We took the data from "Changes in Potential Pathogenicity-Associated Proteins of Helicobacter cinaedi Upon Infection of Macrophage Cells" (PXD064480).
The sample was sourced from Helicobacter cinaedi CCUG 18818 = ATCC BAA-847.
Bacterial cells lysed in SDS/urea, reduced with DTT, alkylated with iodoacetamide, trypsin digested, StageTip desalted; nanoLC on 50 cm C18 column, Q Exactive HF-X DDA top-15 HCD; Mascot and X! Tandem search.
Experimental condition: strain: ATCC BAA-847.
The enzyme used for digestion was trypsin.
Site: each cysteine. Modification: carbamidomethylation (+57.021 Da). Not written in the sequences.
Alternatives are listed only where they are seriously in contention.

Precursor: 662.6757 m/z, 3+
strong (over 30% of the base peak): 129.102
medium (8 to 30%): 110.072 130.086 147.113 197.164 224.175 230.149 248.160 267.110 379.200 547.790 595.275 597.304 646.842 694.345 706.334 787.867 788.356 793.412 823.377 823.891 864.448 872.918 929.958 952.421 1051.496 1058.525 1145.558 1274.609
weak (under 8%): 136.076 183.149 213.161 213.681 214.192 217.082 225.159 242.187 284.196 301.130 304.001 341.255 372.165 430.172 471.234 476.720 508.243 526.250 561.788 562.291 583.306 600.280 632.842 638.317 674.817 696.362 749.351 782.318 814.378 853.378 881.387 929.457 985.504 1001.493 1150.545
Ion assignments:
147.113  y1
248.160  y2
379.200  y3
508.243  y4
595.275  y5
694.345  y6
793.412  y7
864.448  y8
1001.493  y9
1058.525  y10
1145.558  y11
1274.609  y12
706.334  y13(2+)
787.867  y14(2+)
823.377  y15(2+)
872.918  y16(2+)
929.457  y17(2+)
242.187  b2
341.255  b3
985.504  b9
561.788  b10(2+)
597.304  b11(2+)
646.842  b12(2+)
129.102  y1-H2O
130.086  y1-NH3
230.149  y2-H2O
814.378  y15-H2O(2+)
224.175  b2-H2O
225.159  b2-NH3
638.317  b12-NH3(2+)
214.192  a2
213.161  internal IV
217.082  internal ES
267.110  internal HE
284.196  internal IVA
301.130  internal YH
372.165  internal AYH
430.172  internal YHE
471.234  internal VAYH
110.072  H immonium
136.076  Y immonium
562.291  b10(2+) M+1
929.958  y17(2+) M+1
Candidate peptides:
1) KIVAYHESGHAVVSEMTK (99%)
Modifications: none; Chemical formula: C87H140N24O27S; Theoretical neutral mass: 1985.0040 Da; Error: +0.6 ppm; Explained intensity: 76%; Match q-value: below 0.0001; Source protein: ATP-dependent zinc metalloprotease FtsH (ftsH_2, A0AAI8ML69); Protein's organism: Helicobacter cinaedi; Observed mass: 1985.005 Da